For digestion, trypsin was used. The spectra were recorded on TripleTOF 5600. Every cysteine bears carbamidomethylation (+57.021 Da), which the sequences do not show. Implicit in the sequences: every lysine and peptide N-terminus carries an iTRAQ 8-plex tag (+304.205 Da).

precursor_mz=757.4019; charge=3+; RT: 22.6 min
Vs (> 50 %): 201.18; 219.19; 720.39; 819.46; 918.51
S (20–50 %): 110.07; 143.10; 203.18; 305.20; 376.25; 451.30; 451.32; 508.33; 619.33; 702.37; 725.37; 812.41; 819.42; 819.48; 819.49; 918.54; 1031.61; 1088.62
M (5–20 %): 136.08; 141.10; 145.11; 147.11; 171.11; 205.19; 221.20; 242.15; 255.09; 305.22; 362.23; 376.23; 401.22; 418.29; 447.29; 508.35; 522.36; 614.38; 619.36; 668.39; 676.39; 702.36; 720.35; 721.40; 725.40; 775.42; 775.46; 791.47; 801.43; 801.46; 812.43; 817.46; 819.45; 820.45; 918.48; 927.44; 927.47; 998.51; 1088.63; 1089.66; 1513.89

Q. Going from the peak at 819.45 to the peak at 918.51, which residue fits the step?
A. The gap comes to 99.06. The residue that fits is valine (V), residue mass 99.07.

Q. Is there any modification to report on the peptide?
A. No, there is none to report.

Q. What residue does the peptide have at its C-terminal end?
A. Lysine, K.

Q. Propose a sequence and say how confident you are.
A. AAGDTVVIGLAADSGCGK - 0.99

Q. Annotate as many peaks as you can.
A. 242.15 is int. GLA, 376.25 is b(1), 447.29 is b(2), 451.32 is y(1), 508.33 is y(2), 619.33 is b(4), 702.37 is b(5)-18, 720.39 is b(5), 725.40 is y(4), 801.43 is b(6)-18, 812.43 is y(5), 817.46 is y(14)-18^2, 819.45 is b(6), 918.51 is b(7), 927.44 is y(6), 1031.61 is b(8), 1088.62 is b(9)

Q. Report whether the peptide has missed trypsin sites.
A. Zero missed sites.

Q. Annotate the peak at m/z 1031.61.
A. The peak at m/z 1031.61 belongs to b(8), i.e. the first 8 residues (AAGDTVVI), charge 1+.